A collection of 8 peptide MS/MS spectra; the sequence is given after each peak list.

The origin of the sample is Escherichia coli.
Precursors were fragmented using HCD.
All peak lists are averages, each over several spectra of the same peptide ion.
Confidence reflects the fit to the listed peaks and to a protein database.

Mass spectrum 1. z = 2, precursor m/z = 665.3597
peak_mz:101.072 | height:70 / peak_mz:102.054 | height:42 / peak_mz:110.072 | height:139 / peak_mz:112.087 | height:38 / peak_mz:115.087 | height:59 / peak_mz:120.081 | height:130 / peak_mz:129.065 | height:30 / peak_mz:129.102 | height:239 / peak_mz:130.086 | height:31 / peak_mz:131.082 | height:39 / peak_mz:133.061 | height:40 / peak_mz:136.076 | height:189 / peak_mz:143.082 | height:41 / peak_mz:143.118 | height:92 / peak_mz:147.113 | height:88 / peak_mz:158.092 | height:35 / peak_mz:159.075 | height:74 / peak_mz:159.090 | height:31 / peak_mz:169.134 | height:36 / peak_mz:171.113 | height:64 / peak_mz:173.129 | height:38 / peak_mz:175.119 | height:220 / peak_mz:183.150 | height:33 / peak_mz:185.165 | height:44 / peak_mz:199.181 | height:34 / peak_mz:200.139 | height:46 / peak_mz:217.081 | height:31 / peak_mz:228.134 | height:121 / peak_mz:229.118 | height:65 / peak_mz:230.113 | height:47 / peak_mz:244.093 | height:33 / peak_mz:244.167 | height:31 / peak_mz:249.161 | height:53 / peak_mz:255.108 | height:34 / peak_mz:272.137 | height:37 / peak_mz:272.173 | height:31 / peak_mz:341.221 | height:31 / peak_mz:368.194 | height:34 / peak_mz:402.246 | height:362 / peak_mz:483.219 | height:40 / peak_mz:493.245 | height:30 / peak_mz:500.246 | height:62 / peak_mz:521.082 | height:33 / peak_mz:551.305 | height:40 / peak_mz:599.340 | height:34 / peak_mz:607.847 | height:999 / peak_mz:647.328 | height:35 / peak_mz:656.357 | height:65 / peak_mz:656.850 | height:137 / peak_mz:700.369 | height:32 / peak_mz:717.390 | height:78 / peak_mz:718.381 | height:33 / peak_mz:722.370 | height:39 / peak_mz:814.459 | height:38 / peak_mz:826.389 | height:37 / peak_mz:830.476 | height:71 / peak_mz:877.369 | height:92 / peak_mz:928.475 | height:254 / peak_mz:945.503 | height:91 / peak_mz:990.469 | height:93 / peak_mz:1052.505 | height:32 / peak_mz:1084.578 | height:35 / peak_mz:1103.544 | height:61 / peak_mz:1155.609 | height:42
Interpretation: DLRDLSIDLNR (near certain)
Mods: none; Theoretical neutral mass: 1328.7048 Da; Organism: Escherichia coli
Ion assignments: 607.847 [y10++], 402.246 [y3], 928.475 [b8], 175.119 [y1], 656.850 [prec-NH3++], 228.134 [LN internal], 945.503 [y8], 717.390 [y6], 830.476 [y7], 656.357 [prec-H2O++], 229.118 [b2], 500.246 [b4], 200.139 [LN-CO internal], 1155.609 [b10], 551.305 [y9++], 483.219 [b4-NH3], 112.087 [R-NH3 immonium], 272.137 [y2-NH3], 158.092 [y1-NH3], 1084.578 [y9-NH3], 599.340 [y10-NH3++], 368.194 [b3-NH3], 718.381 [y6 isotope], 700.369 [b6]

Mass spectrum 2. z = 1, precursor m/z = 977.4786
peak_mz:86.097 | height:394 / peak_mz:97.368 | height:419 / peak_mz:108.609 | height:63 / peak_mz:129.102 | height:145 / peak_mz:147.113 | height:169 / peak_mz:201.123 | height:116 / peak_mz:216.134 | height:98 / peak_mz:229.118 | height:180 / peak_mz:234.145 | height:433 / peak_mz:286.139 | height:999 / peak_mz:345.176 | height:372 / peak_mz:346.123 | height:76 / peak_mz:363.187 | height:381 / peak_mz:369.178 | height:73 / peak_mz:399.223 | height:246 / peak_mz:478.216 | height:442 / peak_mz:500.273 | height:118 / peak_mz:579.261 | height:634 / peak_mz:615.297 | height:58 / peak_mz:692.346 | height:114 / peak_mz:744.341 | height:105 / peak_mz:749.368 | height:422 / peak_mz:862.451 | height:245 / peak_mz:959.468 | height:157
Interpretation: DLGLTDESK (near certain)
Mods: none; Theoretical neutral mass: 976.4713 Da; Organism: Escherichia coli
Ion assignments: 286.139 [b3], 579.261 [y5], 478.216 [y4], 234.145 [y2], 749.368 [y7], 86.097 [L/I immonium], 363.187 [y3], 345.176 [y3-H2O], 399.223 [b4], 862.451 [y8], 229.118 [b2], 147.113 [y1], 959.468 [prec-H2O], 129.102 [y1-H2O], 500.273 [b5], 201.123 [a2], 692.346 [y6], 744.341 [b7], 216.134 [y2-H2O], 346.123 [TDE internal], 615.297 [b6]

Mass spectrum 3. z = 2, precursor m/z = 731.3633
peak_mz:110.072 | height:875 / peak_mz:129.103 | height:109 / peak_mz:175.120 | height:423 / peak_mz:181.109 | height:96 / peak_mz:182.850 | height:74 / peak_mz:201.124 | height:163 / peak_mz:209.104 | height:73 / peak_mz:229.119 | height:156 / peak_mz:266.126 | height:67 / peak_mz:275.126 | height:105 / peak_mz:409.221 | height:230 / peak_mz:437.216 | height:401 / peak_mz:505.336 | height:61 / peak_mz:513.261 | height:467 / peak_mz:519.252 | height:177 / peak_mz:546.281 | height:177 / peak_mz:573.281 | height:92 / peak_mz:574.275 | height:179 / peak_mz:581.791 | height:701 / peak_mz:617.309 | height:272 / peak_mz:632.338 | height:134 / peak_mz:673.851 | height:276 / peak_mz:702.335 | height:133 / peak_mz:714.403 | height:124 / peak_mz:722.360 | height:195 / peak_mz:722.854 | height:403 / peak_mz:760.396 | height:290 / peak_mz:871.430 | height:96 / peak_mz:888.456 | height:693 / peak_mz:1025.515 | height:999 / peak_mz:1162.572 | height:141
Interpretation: DLAHHQQLSQER (near certain)
Mods: none; Theoretical neutral mass: 1460.7120 Da; Organism: Escherichia coli
Ion assignments: 1025.515 [y8], 110.072 [H immonium], 581.791 [y9++], 888.456 [y7], 513.261 [y8++], 175.120 [y1], 722.854 [prec-NH3++], 437.216 [b4], 760.396 [y6], 673.851 [y11++], 617.309 [y10++], 409.221 [a4], 722.360 [prec-H2O++], 574.275 [b5], 519.252 [y4], 546.281 [a5], 201.124 [a2], 229.119 [b2], 1162.572 [y9], 632.338 [y5], 702.335 [b6], 275.126 [HH internal], 181.109 [AH-CO internal], 871.430 [y7-NH3], 573.281 [y9-NH3++], 209.104 [AH internal], 266.126 [HQ internal]

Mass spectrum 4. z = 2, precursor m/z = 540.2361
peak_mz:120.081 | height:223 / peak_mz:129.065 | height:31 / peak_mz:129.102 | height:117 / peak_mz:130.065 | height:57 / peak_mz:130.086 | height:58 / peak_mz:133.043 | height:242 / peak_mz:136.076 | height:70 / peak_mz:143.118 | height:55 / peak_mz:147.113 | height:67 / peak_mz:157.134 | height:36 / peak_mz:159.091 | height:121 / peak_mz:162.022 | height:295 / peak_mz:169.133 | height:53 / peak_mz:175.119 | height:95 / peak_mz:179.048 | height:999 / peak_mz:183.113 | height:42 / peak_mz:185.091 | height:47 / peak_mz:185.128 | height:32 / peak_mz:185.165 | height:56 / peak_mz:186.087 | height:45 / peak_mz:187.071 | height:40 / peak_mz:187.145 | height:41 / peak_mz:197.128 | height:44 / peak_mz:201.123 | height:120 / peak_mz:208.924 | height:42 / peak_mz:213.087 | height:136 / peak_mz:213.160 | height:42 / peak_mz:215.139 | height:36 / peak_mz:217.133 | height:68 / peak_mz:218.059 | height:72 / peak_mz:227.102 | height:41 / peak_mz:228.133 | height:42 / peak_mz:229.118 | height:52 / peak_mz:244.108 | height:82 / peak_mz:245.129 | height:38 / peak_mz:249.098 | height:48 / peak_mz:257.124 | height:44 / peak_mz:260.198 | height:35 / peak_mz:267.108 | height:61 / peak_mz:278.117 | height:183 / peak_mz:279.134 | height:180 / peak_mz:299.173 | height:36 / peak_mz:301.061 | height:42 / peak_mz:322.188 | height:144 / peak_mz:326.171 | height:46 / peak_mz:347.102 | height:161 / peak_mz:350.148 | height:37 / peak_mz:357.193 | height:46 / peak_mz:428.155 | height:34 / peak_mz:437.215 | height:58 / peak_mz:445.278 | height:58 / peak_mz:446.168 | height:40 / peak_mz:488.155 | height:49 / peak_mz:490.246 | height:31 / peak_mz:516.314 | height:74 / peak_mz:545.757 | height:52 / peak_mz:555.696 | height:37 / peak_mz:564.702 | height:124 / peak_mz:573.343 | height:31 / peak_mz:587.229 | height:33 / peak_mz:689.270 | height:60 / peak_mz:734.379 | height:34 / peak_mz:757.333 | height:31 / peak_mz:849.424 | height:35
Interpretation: C(+57.02)GEVGWLVC(+57.02) (near certain)
Mods: carbamidomethylation on C1 and carbamidomethylation on C9; Theoretical neutral mass: 1078.4576 Da; Organism: Escherichia coli
Ion assignments: 179.048 [y1], 133.043 [a1], 278.117 [y2], 347.102 [b3], 159.091 [W immonium], 218.059 [b2], 689.270 [b6], 357.193 [GWL internal], 446.168 [b4], 428.155 [b4-H2O]

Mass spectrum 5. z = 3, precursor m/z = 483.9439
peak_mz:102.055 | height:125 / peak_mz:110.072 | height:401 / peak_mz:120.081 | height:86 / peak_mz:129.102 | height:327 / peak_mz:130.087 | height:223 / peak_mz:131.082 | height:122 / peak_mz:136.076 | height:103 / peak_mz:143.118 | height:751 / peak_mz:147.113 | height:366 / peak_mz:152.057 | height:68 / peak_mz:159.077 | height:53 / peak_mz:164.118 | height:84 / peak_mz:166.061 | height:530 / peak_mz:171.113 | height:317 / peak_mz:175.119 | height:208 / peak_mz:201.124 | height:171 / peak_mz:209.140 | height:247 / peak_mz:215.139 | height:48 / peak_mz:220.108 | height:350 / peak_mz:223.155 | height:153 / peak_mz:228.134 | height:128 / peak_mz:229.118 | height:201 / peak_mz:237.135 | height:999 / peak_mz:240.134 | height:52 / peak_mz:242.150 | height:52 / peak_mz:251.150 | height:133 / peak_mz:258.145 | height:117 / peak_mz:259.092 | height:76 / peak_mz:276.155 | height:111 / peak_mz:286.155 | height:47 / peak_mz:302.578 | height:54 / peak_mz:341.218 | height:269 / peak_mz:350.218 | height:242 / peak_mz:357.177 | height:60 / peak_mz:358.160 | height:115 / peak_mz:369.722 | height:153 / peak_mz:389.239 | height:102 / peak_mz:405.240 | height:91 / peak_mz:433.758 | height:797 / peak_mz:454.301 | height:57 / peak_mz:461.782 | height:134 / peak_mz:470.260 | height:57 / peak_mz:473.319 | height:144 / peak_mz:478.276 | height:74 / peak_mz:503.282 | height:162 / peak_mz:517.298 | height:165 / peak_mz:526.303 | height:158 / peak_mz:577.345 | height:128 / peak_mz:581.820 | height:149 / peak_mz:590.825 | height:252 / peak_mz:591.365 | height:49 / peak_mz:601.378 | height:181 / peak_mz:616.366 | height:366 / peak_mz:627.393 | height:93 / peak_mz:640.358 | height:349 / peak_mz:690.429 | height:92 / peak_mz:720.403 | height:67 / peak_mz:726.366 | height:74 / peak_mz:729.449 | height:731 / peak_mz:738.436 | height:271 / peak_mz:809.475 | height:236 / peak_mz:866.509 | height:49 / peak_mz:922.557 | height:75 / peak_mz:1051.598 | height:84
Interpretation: AVVEELAHQGLKR (near certain)
Mods: none; Theoretical neutral mass: 1448.8100 Da
Ion assignments: 143.118 [a2], 110.072 [H immonium], 640.358 [y11++], 171.113 [b2], 738.436 [y6], 590.825 [y10++], 809.475 [y7], 175.119 [y1], 601.378 [y5], 517.298 [y9-H2O++], 526.303 [y9++], 369.722 [y6++], 581.820 [y10-H2O++], 473.319 [y4], 461.782 [y8++], 102.055 [E immonium], 358.160 [VEE internal], 405.240 [y7++], 1051.598 [y9], 922.557 [y8]

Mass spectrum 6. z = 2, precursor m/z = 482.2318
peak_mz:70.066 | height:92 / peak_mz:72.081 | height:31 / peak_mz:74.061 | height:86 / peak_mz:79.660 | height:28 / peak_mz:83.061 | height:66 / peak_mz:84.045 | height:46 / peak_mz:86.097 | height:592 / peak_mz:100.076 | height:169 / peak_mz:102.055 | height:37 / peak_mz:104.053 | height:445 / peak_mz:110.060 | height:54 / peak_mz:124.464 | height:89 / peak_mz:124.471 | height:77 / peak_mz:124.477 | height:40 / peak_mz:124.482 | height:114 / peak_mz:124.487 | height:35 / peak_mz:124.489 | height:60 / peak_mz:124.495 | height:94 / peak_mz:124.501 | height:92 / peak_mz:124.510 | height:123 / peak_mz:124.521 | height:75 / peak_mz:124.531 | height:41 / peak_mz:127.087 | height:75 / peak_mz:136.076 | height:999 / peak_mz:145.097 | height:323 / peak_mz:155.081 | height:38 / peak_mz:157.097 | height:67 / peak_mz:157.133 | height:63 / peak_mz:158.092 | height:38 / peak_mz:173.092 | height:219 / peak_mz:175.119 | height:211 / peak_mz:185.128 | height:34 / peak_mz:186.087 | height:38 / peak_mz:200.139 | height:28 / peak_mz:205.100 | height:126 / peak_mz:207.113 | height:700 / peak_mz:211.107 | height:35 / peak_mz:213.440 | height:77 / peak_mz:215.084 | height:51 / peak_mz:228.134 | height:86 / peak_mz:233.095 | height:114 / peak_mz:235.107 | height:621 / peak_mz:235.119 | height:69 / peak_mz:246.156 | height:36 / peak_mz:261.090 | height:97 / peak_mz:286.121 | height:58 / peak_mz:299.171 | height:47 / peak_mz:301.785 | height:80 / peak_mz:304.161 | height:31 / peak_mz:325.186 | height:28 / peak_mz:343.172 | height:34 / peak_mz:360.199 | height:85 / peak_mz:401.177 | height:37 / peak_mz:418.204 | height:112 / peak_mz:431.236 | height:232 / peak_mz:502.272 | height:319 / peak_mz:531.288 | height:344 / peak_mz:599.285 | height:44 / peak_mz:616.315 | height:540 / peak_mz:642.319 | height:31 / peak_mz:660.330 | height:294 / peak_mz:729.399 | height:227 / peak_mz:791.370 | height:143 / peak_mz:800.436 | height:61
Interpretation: ATMELNER (near certain)
Mods: none; Theoretical neutral mass: 962.4491 Da; Organism: Escherichia coli
Ion assignments: 86.097 [L/I immonium], 104.053 [M immonium], 531.288 [y4], 145.097 [a2], 660.330 [y5], 173.092 [b2], 175.119 [y1], 791.370 [y6], 418.204 [y3], 74.061 [T immonium], 286.121 [b3-H2O], 84.045 [E-H2O immonium], 158.092 [y1-NH3], 155.081 [b2-H2O], 401.177 [y3-NH3], 102.055 [E immonium], 642.319 [y5-H2O], 304.161 [y2]

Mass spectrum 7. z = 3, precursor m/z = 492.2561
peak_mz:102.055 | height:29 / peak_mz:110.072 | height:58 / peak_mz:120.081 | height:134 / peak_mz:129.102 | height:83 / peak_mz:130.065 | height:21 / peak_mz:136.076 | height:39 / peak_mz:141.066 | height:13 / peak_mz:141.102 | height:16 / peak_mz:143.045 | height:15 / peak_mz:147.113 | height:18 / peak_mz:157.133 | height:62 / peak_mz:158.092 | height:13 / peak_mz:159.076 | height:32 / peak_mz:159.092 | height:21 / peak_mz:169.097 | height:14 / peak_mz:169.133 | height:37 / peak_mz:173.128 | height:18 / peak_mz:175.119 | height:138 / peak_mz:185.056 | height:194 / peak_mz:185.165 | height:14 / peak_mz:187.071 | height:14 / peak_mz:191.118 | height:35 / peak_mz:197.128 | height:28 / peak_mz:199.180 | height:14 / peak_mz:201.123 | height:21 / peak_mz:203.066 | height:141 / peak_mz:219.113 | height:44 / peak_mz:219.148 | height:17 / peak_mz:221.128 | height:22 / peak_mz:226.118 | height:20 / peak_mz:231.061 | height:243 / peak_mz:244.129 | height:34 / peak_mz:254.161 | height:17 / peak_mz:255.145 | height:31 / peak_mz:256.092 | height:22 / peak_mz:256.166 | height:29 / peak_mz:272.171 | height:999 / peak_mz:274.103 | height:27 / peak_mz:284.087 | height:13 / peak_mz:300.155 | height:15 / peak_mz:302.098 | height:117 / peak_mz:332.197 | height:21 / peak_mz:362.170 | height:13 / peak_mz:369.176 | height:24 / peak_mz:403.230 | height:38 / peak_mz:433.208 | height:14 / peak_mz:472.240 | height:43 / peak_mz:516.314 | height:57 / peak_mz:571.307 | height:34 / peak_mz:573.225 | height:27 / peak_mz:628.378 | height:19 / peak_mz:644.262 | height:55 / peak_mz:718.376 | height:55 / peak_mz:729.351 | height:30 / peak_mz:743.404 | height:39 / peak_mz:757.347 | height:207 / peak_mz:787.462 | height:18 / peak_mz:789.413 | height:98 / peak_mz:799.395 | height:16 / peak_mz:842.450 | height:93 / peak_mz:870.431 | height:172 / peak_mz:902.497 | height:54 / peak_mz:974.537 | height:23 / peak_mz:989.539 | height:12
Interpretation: DDALAFVDKIDPR (near certain)
Mods: none; Theoretical neutral mass: 1473.7464 Da; Organism: Escherichia coli
Ion assignments: 272.171 [y2], 231.061 [b2], 203.066 [a2], 175.119 [y1], 120.081 [F immonium], 302.098 [b3], 219.113 [AF internal], 472.240 [DKID internal], 743.404 [y6], 403.230 [ALAF internal], 191.118 [AF-CO internal], 244.129 [DK internal], 159.076 [DA-CO internal], 255.145 [y2-NH3], 256.166 [ALA internal], 274.103 [a3], 332.197 [LAF internal], 628.378 [y5], 254.161 [y2-H2O], 300.155 [DAL internal], 433.208 [AFVD internal], 187.071 [DA internal], 158.092 [y1-NH3], 362.170 [FVD internal], 284.087 [b3-H2O], 989.539 [y8]

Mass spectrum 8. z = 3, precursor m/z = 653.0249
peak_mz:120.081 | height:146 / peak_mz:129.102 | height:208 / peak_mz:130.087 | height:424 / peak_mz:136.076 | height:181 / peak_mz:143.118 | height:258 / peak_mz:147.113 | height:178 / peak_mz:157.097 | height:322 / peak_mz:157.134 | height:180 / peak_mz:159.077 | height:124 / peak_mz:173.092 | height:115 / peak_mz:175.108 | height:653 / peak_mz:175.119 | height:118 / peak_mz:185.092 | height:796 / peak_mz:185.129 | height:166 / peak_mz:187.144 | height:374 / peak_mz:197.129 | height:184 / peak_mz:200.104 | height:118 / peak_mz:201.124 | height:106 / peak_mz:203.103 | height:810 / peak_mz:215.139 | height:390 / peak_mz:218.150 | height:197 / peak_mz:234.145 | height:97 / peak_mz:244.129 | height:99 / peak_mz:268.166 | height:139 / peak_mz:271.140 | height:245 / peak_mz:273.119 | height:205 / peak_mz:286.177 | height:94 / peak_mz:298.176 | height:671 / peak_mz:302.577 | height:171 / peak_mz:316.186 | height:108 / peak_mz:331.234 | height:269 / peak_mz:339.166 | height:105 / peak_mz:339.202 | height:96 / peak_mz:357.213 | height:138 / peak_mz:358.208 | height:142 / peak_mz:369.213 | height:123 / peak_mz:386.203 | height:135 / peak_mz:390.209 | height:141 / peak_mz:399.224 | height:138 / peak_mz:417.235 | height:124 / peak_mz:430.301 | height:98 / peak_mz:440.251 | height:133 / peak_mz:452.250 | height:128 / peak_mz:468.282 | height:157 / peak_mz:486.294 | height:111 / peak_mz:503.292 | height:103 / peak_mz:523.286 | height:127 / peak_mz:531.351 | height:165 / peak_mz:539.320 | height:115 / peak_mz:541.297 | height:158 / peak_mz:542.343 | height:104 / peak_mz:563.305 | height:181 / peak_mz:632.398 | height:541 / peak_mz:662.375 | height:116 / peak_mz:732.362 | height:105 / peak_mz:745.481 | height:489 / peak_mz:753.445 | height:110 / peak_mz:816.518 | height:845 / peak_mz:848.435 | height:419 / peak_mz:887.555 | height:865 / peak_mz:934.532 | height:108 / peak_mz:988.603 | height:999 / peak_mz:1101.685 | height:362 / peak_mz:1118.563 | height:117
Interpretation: ASNIIGIGINGVDAVSELSK (very likely)
Mods: none; Theoretical neutral mass: 1956.0528 Da
Ion assignments: 130.087 [y1-NH3], 848.435 [y8], 129.102 [y1-H2O], 273.119 [b3], 563.305 [y5], 147.113 [y1], 358.208 [a4], 386.203 [b4], 159.077 [b2], 1118.563 [y11], 662.375 [y6], 234.145 [y2]